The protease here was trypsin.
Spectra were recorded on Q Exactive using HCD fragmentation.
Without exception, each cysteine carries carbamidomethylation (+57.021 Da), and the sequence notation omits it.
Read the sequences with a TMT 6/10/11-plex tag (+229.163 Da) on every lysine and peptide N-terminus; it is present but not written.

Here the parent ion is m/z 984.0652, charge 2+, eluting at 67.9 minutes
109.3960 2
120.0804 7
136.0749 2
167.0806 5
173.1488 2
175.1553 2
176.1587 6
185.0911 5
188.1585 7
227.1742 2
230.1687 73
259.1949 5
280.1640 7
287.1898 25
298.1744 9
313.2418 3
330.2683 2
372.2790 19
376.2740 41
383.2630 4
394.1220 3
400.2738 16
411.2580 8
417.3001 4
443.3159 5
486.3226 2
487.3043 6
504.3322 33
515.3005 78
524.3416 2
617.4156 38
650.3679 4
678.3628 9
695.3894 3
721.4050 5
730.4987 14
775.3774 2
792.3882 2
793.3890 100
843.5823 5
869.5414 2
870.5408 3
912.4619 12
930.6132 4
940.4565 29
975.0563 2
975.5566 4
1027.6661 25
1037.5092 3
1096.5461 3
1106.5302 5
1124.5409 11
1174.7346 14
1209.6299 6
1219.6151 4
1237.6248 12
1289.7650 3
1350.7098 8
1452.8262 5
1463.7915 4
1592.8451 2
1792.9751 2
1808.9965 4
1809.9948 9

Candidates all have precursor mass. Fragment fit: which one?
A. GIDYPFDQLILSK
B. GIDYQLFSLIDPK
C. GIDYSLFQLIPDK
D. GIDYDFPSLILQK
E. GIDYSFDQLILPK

Option D. Ion matches (b and y): 9 for A, 7 for B, 7 for C, 21 for D and 8 for E.

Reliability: 0.99
Marked peaks:
376.27,y1 +K
504.33,y2 +Q
617.42,y3 +L
730.50,y4 +I
843.58,y5 +L
930.61,y6 +S
1027.67,y7 +P
1174.73,y8 +F
1289.77,y9 +D
1452.83,y10 +Y
287.19,b1 +G
400.27,b2 +I
515.30,b3 +D
678.36,b4 +Y
793.39,b5 +D
940.46,b6 +F
1037.51,b7 +P
1124.54,b8 +S
1237.62,b9 +L
1350.71,b10 +I
1463.79,b11 +L
486.32,y2-H2O
775.38,b5-H2O
1106.53,b8-H2O
1219.62,b9-H2O
259.19,a1
372.28,a2
487.30,a3
650.37,a4
912.46,a6
1096.55,a8
1209.63,a9
975.06,p-H2O^2+
975.56,p-NH3^2+
167.08,internal-PS-H2O
185.09,internal-PS
227.17,internal-LI
280.16,internal-PSL-H2O
298.17,internal-PSL
394.12,internal-DYD
411.26,internal-PSLI
524.34,internal-PSLIL
120.08,immonium F
136.07,immonium Y
230.17,whole tag